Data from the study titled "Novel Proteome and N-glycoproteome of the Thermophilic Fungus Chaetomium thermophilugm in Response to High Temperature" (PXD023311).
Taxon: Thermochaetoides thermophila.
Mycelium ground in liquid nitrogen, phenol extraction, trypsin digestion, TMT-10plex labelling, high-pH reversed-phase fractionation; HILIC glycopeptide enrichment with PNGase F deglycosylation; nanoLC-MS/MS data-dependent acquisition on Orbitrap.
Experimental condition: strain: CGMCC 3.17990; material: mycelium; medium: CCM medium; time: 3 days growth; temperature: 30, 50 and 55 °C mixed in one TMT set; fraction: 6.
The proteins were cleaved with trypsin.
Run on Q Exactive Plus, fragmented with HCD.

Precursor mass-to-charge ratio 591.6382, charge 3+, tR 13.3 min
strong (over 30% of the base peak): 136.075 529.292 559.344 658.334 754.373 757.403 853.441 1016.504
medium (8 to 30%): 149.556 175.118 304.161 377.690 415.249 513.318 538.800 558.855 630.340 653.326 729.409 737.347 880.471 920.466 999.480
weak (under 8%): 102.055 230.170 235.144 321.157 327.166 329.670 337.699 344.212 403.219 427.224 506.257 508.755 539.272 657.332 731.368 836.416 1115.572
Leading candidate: [TMT6plex]-NANEVYVTFH[Carbamidomethyl]HR, 0.60; else [TMT6plex]-NANEVYVTFHH[Carbamidomethyl]R, 0.30
Fragment annotation (first sequence): 102.06 -> Imm-E; 136.08 -> Imm-Y; 175.12 -> y1; 230.17 -> tag ion; 327.17 -> y4(2+); 344.21 -> b1; 377.69 -> y5(2+); 415.25 -> b2; 427.22 -> y6(2+); 506.26 -> y3; 508.76 -> y7(2+); 529.29 -> b3; 630.34 -> a4; 653.33 -> y4; 658.33 -> b4; 729.41 -> a5; 731.37 -> b10(2+); 737.35 -> y5-NH3; 754.37 -> y5; 757.40 -> b5; 836.42 -> y6-NH3; 853.44 -> y6; 920.47 -> b6; 999.48 -> y7-NH3; 1016.50 -> y7; 1115.57 -> y8